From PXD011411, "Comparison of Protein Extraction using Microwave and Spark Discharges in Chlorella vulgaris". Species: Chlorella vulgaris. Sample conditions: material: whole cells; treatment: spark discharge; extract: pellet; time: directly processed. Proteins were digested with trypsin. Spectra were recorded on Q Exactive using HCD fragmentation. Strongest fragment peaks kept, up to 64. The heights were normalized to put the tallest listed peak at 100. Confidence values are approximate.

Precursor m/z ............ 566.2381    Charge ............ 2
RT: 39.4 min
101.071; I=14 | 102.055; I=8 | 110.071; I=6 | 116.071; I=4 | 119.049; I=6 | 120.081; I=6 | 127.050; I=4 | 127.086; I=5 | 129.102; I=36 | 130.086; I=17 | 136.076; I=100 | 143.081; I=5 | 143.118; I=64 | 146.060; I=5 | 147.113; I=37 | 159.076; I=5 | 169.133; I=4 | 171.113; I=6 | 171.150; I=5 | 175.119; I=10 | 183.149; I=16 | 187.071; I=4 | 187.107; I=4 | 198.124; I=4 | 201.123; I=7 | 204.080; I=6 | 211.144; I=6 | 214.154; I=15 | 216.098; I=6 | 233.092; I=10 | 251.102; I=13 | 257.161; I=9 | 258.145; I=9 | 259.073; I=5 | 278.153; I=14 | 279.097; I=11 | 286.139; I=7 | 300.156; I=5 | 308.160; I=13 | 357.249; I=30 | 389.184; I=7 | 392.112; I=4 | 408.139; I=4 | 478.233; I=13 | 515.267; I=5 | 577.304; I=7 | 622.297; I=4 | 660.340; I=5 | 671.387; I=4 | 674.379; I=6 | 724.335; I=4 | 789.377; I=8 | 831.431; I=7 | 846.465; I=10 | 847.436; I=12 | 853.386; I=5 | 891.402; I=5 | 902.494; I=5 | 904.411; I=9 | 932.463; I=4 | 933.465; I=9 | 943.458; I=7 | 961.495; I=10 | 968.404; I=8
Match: YDEM(+15.99)VAEMK
Match probability: 99%
Lower-ranked matches: none
Mods: oxidation on M4 | Matched intensity: 45% | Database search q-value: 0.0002 | Neutral mass: 1130.462 Da | Order not fixed by the main ion series: A6-E7
Explained peaks:
102.06,imm. E
129.10,y1-H2O+
130.09,y1-NH3+
136.08,imm. Y
147.11,y1+
251.10,a2+
278.15,y2+
279.10,b2+
300.16,int. VAE
389.18,y3-H2O+
392.11,int. DEM(+15.99)
408.14,b3+
478.23,y4+
577.30,y5+
660.34,y6-CH4SO+
724.34,y6+
789.38,y7-CH4SO+
853.39,y7+
904.41,y8-CH4SO+
968.40,y8+